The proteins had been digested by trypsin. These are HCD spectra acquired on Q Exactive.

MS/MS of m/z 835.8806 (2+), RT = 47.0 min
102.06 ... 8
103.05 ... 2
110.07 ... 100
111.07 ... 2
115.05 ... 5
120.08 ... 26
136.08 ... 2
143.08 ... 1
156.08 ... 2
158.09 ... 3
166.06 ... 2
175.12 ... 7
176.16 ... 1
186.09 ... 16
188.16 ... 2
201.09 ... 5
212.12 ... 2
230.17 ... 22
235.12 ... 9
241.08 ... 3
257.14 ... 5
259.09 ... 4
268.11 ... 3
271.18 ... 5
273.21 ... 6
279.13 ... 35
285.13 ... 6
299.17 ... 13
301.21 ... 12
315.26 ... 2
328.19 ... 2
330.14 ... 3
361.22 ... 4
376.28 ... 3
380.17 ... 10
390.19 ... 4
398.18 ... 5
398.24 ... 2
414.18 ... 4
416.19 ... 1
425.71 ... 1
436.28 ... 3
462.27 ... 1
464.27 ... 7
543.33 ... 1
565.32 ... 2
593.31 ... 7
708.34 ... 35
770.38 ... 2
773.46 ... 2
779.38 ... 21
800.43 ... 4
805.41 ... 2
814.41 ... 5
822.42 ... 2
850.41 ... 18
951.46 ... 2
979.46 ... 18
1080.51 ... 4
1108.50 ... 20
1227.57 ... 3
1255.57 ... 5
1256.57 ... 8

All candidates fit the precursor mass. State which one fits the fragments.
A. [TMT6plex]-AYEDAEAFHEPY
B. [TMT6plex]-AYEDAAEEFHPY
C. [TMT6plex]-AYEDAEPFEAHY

Candidate B. The number of matched b and y ions is 7 for A, 11 for B and 5 for C.

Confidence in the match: secure
Peak annotations: {"imm. H": 110.07, "b4": 708.34, "y2": 279.13, "imm. F": 120.08, "tag ion": 230.17, "b5": 779.38, "b8": 1108.50, "b7": 979.46, "b6": 850.41, "b1": 301.21, "internal HP": 235.12, "imm. E": 102.06, "b3": 593.31, "b2": 464.27, "internal FH": 285.13, "a1": 273.21, "internal AE": 201.09, "y3-H2O": 398.18, "b9": 1255.57, "internal FH-CO": 257.14, "internal EE": 259.09, "internal EFH": 414.18, "a8": 1080.51, "internal EE-H2O": 241.08, "a9": 1227.57, "a2": 436.28, "a6": 822.42, "a7": 951.46, "imm. Y": 136.08, "a3": 565.32, "internal AA": 143.08, "y3": 416.19}